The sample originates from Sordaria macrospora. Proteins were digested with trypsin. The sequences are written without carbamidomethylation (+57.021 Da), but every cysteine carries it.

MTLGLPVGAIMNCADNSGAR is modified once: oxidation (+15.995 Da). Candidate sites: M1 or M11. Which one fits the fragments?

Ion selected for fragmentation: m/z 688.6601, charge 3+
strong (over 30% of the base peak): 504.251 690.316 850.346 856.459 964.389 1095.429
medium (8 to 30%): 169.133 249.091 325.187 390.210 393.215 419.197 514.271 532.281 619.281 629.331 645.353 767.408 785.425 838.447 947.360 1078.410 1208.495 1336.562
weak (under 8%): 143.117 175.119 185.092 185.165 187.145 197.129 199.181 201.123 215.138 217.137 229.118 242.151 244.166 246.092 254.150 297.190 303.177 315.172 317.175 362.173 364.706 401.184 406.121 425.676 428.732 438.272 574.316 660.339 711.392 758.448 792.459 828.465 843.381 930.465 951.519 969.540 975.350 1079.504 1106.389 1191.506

With the modification at M1, the peptide reads M[Oxidation]TLGLPVGAIMNCADNSGAR. M1, not M11, is consistent with b8+ at 785.425, b9+ at 856.459 and y10+ at 1095.429.

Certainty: 99%
Ion assignments: 175.119 y1+, 303.177 y3+, 390.210 y4+, 504.251 y5+, 619.281 y6+, 690.316 y7+, 850.346 y8+, 425.676 y8++, 964.389 y9+, 1095.429 y10+, 1336.562 y13+, 249.091 b2+, 362.173 b3+, 419.197 b4+, 532.281 b5+, 629.331 b6+, 785.425 b8+, 856.459 b9+, 969.540 b10+, 947.360 y9-NH3+, 1078.410 y10-NH3+, 843.381 y17-NH3++, 185.092 b2-CH4SO+, 401.184 b4-H2O+, 514.271 b5-H2O+, 767.408 b8-H2O+, 792.459 b9-CH4SO+, 838.447 b9-H2O+, 951.519 b10-H2O+, 828.465 a9+, 169.133 int(PV-CO), 187.145 int(TL-CO), 197.129 int(PV), 215.138 int(TL), 242.151 int(GAI), 246.092 int(MN), 254.150 int(PVG), 325.187 int(PVGA), 406.121 int(MNC), 438.272 int(PVGAI)